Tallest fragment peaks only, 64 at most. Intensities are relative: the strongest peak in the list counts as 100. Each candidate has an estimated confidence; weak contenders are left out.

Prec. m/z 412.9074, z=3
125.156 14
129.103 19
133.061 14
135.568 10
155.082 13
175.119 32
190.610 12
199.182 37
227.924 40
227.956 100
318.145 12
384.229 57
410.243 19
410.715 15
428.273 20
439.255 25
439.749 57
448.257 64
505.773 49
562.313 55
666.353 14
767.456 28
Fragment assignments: y1 175.119, a2 199.182, y6 2+ 384.229, y3 428.273, y7-H2O 2+ 439.255, y7-NH3 2+ 439.749, y7 2+ 448.257, y8 2+ 505.773, y9 2+ 562.313, y6 767.456
Possible identities:
1. ILDQPLEPRR - 0.99
Formula: C54H93N17O16; Calculated monoisotopic mass: 1235.6986 Da; Error: +1.4 ppm; Bonds covered: 6 of 9

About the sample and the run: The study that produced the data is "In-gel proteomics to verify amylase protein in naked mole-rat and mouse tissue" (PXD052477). Organisms in this study: Mus musculus and Heterocephalus glaber. Proteins were subjected to digestion with trypsin. Spectra from Orbitrap Exploris 480, fragmentation method HCD.